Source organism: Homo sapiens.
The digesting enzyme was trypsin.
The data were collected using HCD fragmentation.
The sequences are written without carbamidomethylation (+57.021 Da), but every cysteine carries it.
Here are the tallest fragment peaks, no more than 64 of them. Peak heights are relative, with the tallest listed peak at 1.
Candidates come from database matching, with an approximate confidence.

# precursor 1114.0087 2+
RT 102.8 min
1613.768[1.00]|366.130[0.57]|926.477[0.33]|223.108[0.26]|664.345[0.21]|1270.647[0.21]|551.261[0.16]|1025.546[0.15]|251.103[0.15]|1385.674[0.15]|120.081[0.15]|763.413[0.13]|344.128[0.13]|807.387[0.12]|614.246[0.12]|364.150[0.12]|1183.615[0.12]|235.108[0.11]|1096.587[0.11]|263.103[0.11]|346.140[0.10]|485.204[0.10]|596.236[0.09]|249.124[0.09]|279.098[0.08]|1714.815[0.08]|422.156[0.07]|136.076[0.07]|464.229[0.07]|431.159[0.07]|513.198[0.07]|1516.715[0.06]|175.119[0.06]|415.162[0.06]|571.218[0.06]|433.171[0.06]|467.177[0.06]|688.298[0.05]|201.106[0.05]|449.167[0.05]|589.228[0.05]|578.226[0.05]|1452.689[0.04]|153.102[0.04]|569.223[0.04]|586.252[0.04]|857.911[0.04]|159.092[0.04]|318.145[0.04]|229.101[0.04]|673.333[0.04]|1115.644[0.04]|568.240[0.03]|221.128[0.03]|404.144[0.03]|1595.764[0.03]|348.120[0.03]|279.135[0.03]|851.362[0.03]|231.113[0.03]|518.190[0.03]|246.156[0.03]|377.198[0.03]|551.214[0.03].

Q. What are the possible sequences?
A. {"SYDFTPMDSSAVYVLSSMAR": "firm, 99%"}

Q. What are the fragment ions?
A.
175.119: y1 +R
246.156: y2 +A
377.198: y3 +M
464.229: y4 +S
551.261: y5 +S
664.345: y6 +L
763.413: y7 +V
926.477: y8 +Y
1025.546: y9 +V
1096.587: y10 +A
1183.615: y11 +S
1270.647: y12 +S
1385.674: y13 +D
1516.715: y14 +M
1613.768: y15 +P
807.387: y15 2+
1714.815: y16 +T
857.911: y16 2+
251.103: b2 +SY
366.130: b3 +D
513.198: b4 +F
614.246: b5 +T
1595.764: y15-H2O
348.120: b3-H2O
596.236: b5-H2O
223.108: a2
485.204: a4
586.252: a5
201.106: internal PM-CO
221.128: internal FT-CO
229.101: internal PM
231.113: internal FT-H2O
235.108: internal DF-CO
249.124: internal FT
263.103: internal DF
279.098: internal YD
344.128: internal PMD
346.140: internal DFT-H2O
364.150: internal DFT
431.159: internal PMDS
518.190: internal PMDSS
589.228: internal PMDSSA
120.081: F immonium
136.076: Y immonium

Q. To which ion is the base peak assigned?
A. m/z: 1613.768 | Ion: y15 | Description: the last 15 residues (PMDSSAVYVLSSMAR), charge 1+